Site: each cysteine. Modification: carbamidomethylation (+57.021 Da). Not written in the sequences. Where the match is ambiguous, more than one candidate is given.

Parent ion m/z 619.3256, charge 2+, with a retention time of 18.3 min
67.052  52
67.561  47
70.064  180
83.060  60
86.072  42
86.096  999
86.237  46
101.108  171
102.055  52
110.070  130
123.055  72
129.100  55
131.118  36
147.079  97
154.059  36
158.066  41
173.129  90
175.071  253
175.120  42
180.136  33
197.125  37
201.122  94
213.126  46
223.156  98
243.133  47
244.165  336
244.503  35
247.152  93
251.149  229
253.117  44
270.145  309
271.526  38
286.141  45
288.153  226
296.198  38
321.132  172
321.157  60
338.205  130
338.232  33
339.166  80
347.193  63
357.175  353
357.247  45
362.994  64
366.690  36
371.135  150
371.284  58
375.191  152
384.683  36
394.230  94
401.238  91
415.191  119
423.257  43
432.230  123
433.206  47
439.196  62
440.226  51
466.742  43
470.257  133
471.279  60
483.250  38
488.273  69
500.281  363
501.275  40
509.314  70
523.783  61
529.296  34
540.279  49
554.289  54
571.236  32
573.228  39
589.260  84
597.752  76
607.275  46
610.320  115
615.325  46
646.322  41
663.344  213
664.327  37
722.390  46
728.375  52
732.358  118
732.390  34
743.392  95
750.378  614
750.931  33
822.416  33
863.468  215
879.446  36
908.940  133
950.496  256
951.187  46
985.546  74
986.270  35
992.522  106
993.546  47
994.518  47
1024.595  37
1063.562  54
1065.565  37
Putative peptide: SSLSISYPVER [secure]
Mods: none
Molecular formula: C54H88N14O19
Monoisotopic mass: 1236.6350 Da
Precursor mass error: +1.3 ppm
Intensity explained: 54%
Cleavages seen: 7 of 10
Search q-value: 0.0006
Organism: Equus caballus
Observed mass: 1236.637 Da
Interpreted peaks: Imm-P (70.064), Imm-L/I (86.096), Imm-E (102.055), a2 (147.079), internal SL-28 (173.129), b2 (175.071), y1 (175.120), internal SL (201.122), b3-18 (270.145), b3 (288.153), a4 (347.193), b4-18 (357.175), y6-18^2 (366.690), b4 (375.191), internal SLSI (401.238), y7^2 (432.230), y8-18^2 (466.742), b5-18 (470.257), y4-17 (483.250), b5 (488.273), y4 (500.281), y9-17^2 (523.783), p-18^2 (610.320), y5-17 (646.322), y5 (663.344), y6-18 (732.358), y6 (750.378), y7 (863.468), y8 (950.496), y9 (1063.562)

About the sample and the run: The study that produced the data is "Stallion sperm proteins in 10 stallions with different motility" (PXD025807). Source organism: Equus caballus. Sample details: material: spermatozoa; method: reversed-phase UHPLC, positive ESI, Q-TOF, auto MS/MS, label-free. Digestion enzyme: trypsin. The peptide ions were fragmented by CID.